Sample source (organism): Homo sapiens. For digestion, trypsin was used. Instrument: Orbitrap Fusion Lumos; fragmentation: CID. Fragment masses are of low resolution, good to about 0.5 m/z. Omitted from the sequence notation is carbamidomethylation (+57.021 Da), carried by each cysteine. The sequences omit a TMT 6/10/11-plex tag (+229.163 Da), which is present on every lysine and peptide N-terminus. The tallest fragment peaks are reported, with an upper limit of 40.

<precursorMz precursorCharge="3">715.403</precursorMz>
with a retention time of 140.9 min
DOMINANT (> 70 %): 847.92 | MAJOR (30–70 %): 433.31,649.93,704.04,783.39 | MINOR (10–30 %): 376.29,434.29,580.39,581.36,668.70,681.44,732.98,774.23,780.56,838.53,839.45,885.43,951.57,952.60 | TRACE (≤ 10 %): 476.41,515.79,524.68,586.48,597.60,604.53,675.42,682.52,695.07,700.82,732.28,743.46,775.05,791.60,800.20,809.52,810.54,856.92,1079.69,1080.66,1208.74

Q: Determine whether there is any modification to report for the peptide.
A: No, none to report.

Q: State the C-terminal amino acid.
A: Residue: lysine (K).

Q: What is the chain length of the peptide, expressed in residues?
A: A total of 14 residues.

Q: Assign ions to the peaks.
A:
y1+ +K: 376.29
y2+ +G: 433.31
y3+ +F: 580.39
y4+ +T: 681.44
y5+ +Q: 809.52
y8++ +QQQ: 597.60
b4+: 675.42
b5+ +Y: 838.53
b6+ +L: 951.57
b7+ +Q: 1079.69
b8++ +Q: 604.53
b9++ +Q: 668.70
b11++ +QT: 783.39
b11-H2O++: 774.23
b12-H2O++ or b12-NH3++: 847.92
y2+ 13C: 434.29
y3+ 13C: 581.36
y4+ 13C: 682.52

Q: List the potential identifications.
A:
1. QGFLYLQQQQTFGK, high, 99%

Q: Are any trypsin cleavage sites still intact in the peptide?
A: Zero missed sites.